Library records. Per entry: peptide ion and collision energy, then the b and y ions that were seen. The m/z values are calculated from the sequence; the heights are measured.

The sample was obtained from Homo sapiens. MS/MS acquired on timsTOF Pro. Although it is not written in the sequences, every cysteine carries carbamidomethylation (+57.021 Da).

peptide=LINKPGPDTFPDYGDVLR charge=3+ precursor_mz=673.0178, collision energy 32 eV
(227.175,0.654) b2
(288.203,0.571) y2
(387.271,0.433) y3
(418.237,1.000) b8(2+)
(467.735,0.493) y8(2+)
(502.298,0.410) y4
(541.269,0.364) y9(2+)
(559.320,0.378) y5
(591.793,0.484) y10(2+)
(649.307,0.300) y11(2+)
(722.383,0.272) y6
(774.870,0.581) y14(2+)
(837.410,0.253) y7
(895.939,0.378) y16(2+)
(934.463,0.963) y8
(936.515,0.392) b9
(952.481,0.465) y17(2+)
(1081.531,0.415) y9
(1083.583,0.636) b10
(1297.606,0.332) y11

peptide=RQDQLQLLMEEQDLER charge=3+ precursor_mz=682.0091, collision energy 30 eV
(400.194,0.685) b3
(441.743,0.733) b7(2+)
(528.253,0.425) b4
(532.273,0.205) y4
(581.774,1.000) y9(2+)
(641.337,0.555) b5
(660.331,0.555) y5
(702.345,0.706) y11(2+)
(769.395,0.397) b6
(789.374,0.343) y6
(882.479,0.438) b7
(918.416,0.411) y7
(995.563,0.658) b8
(1049.457,0.370) y8
(1162.541,0.322) y9

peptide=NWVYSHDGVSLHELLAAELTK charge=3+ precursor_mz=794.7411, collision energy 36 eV
(301.130,0.466) b2
(361.245,0.710) y3
(400.198,0.389) b3
(490.287,0.443) y4
(561.324,1.000) y5
(562.819,0.145) y10(2+)
(632.361,0.542) y6
(698.326,0.908) b12(2+)
(740.922,0.870) y14(2+)
(745.445,0.672) y7
(858.529,0.405) y8
(875.931,0.519) b15(2+)
(902.379,0.557) b7
(910.481,0.962) y17(2+)
(987.572,0.069) y9
(992.013,0.321) y18(2+)
(1041.547,0.542) y19(2+)
(1058.469,0.450) b9
(1145.501,0.427) b10

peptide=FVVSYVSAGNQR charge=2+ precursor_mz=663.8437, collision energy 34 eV
(247.144,0.933) b2
(346.213,0.866) b3
(433.245,0.754) b4
(474.242,0.851) y4
(545.279,0.955) y5
(596.308,0.589) b5
(632.311,0.925) y6
(731.379,0.798) y7
(894.443,1.000) y8
(981.475,0.575) y9
(1080.543,0.634) y10

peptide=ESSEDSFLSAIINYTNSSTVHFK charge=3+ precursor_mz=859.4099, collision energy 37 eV
(530.309,0.398) y4
(548.183,0.631) b5
(635.216,0.351) b6
(762.396,1.000) y13(2+)
(782.284,0.497) b7
(805.420,0.585) y7
(841.431,0.515) y15(2+)
(897.973,0.620) y16(2+)
(919.463,0.345) y8
(971.507,0.450) y17(2+)
(1015.023,0.468) y18(2+)
(1020.511,0.111) y9
(1072.537,0.386) y19(2+)
(1137.058,0.444) y20(2+)
(1297.617,0.433) y11
(1410.701,0.257) y12

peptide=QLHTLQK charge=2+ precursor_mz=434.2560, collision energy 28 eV
(379.209,0.729) b3
(388.255,0.644) y3
(480.257,0.542) b4
(489.303,1.000) y4
(593.341,0.419) b5
(626.362,0.597) y5
(739.446,0.488) y6

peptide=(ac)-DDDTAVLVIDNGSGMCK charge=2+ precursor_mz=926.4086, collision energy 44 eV
(388.099,1.000) b3
(582.237,0.553) y5
(639.259,0.967) y6
(753.302,0.789) y7
(868.329,0.659) y8
(981.413,0.545) y9

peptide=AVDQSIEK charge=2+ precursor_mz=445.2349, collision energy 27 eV
(276.155,0.094) y2
(389.239,0.170) y3
(476.271,0.106) y4
(604.330,0.179) y5
(614.314,0.022) b6
(719.357,1.000) y6
(818.425,0.173) y7

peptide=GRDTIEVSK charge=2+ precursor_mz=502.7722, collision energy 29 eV
(234.145,0.712) y2
(333.213,0.665) y3
(430.204,1.000) b4
(462.256,0.359) y4
(543.289,0.688) b5
(672.331,0.865) b6
(771.400,0.376) b7
(791.415,0.247) y7
(858.432,0.659) b8

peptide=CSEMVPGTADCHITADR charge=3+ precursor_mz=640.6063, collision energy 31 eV
(248.070,1.000) b2
(377.113,0.572) b3
(462.231,0.289) y4
(494.219,0.539) y8(2+)
(575.315,0.317) y5
(607.221,0.106) b5
(608.772,0.650) y11(2+)
(657.299,0.983) y12(2+)
(706.833,0.411) y13(2+)
(1058.468,0.172) y9

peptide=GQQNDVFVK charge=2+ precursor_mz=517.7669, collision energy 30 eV
(246.181,0.069) y2
(314.146,0.058) b3
(393.250,0.483) y3
(428.189,0.085) b4
(492.318,0.460) y4
(543.216,0.074) b5
(607.345,0.448) y5
(642.284,0.048) b6
(721.388,0.535) y6
(789.353,0.058) b7
(849.446,1.000) y7
(888.421,0.062) b8

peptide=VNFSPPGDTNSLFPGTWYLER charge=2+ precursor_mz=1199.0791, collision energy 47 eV
(361.187,0.564) b3
(448.219,0.416) b4
(545.272,0.494) b5
(580.309,0.243) y4
(766.388,0.358) y5
(867.436,0.189) y6
(915.421,0.206) b9
(924.457,0.304) y7
(1021.510,1.000) y8
(1029.464,0.185) b10
(1168.579,0.115) y9
(1229.580,0.230) b12
(1376.648,0.646) b13

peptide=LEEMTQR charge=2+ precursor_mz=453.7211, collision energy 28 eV
(243.134,0.312) b2
(303.178,0.328) y2
(404.225,0.660) y3
(535.266,0.260) y4
(664.308,1.000) y5
(793.351,0.788) y6